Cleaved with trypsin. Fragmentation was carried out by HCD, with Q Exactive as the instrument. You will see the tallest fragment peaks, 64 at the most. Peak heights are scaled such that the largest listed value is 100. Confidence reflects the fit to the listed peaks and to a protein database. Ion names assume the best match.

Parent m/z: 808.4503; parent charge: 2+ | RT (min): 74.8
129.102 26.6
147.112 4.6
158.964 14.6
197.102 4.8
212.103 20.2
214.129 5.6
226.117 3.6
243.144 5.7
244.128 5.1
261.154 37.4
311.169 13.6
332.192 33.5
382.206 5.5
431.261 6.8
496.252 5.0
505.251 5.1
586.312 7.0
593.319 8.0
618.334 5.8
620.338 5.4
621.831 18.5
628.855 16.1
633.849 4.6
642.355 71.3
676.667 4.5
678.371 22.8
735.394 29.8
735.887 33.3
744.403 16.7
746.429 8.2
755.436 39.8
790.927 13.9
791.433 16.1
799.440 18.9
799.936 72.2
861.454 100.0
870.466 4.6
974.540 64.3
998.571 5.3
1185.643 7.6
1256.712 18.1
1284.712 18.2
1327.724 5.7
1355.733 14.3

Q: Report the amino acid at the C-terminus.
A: K, lysine.

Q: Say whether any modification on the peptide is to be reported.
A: No reportable modification.

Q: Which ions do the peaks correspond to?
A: [(147.112, "y1"), (261.154, "y2"), (332.192, "y3"), (431.261, "y4"), (642.355, "y6"), (755.436, "y7"), (870.466, "y8"), (214.129, "b2"), (505.251, "b5"), (618.334, "b6"), (746.429, "b7"), (861.454, "b8"), (974.540, "b9"), (1185.643, "b11"), (593.319, "b11^2"), (1284.712, "b12"), (1355.733, "b13"), (678.371, "b13^2"), (735.394, "b14^2"), (129.102, "y1-H2O"), (243.144, "y2-H2O"), (244.128, "y2-NH3"), (628.855, "y11-H2O^2"), (1327.724, "y12-H2O"), (197.102, "b2-NH3"), (633.849, "b12-H2O^2"), (1256.712, "a12"), (799.440, "p-H2O^2"), (799.936, "p-NH3^2"), (212.103, "int. PN"), (311.169, "int. PNV"), (382.206, "int. PNVA"), (496.252, "int. PNVAN")]

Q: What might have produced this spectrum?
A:
#1 GRGAYLKDIPNVANK (0.99)

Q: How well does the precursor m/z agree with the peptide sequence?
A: Taking 808.4494 as the calculated m/z, the error equals +1.1 ppm.

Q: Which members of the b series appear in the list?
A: b2, b5, b6, b7, b8, b9, b11, b12, b13 and b14.

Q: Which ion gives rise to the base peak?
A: Peak at m/z 861.454, assigned b8: the first 8 residues (GRGAYLKD), charge 1+.

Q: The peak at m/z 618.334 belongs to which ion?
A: That's b6 at m/z 618.334, in other words the first 6 residues (GRGAYL), charge 1+.